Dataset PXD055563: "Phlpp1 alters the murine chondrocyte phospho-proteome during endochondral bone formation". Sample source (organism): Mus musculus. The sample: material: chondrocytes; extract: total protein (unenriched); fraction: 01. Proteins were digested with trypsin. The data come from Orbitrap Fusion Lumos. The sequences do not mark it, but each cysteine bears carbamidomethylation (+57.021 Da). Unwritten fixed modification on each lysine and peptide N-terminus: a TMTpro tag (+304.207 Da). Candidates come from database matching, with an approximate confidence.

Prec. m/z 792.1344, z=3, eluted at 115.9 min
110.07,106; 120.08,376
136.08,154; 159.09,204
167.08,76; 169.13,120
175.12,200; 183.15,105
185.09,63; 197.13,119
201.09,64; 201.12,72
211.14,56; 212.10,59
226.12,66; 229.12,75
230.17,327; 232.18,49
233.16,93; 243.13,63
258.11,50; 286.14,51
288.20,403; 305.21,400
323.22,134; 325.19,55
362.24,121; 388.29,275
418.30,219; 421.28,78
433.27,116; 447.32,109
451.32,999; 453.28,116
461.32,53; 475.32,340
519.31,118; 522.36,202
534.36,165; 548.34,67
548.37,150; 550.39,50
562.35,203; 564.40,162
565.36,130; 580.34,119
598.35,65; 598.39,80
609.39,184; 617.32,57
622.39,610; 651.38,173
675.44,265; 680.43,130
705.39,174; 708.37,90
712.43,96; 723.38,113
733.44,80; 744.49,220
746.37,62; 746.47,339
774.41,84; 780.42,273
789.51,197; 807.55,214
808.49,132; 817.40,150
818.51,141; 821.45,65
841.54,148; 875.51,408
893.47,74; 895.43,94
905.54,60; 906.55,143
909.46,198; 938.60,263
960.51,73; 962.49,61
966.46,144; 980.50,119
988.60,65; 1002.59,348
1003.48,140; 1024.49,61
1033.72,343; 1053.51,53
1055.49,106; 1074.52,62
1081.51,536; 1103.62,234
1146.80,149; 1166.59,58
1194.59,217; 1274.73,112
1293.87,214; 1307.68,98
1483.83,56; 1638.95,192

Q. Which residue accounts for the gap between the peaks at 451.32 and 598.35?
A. The separation is 147.03, consistent with methionine (M) with oxidation at residue mass 147.04.

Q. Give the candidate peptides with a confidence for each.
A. LGSIAEIDLGVPPPIM[Oxidation]K
Confidence: 99%
Competing matches: none found

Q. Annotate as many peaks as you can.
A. 451.32 y1, 875.51 b6, 305.21 tag ion, 1002.59 y6, 475.32 b2, 746.47 b5, 675.44 b4, 938.60 y6-CH4SO, 1103.62 b8, 744.49 y4-CH4SO, 418.30 b1, 562.35 b3, 534.36 a3, 841.54 y5-CH4SO, 808.49 y4, 580.34 y2-H2O, 453.28 y5 2+, 447.32 a2, 421.28 y5-CH4SO 2+, 988.60 b7, 598.35 y2, 905.54 y5, 286.14 internal DLG